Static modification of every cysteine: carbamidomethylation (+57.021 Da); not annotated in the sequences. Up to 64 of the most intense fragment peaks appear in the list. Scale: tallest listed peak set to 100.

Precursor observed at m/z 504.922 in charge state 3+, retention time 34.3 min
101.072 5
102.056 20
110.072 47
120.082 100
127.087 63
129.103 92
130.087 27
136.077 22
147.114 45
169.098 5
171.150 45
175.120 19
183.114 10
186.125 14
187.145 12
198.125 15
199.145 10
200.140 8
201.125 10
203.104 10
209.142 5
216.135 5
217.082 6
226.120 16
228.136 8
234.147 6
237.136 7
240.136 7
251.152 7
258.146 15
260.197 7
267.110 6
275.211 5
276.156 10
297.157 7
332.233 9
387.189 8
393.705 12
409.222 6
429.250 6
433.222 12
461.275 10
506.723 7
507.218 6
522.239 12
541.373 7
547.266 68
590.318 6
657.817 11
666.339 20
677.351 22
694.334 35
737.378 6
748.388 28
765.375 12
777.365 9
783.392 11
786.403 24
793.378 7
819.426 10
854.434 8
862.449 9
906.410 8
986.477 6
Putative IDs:
  RFENFAASEEGKK: 99%
Elemental formula: C66H101N19O22
Share of listed intensity explained: 49%
Neutral mass: 1511.744 Da
Order taken from the database: R1-E3
Explained peaks:
147.114 → y1
275.211 → y2
332.233 → y3
461.275 → y4
590.318 → y5
677.351 → y6
748.388 → y7
819.426 → y8
433.222 → b3
547.266 → b4
694.334 → b5
765.375 → b6
129.103 → y1-H2O
130.087 → y1-NH3
906.410 → b8-NH3
666.339 → a5
737.378 → a6
102.056 → immonium E
120.082 → immonium F

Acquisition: Organism of origin: Candida albicans. Sample details: material: isolated mitochondria; extract: FASP trypsin digest. For digestion, trypsin was used. How were the spectra acquired? On LTQ Orbitrap Elite, using HCD.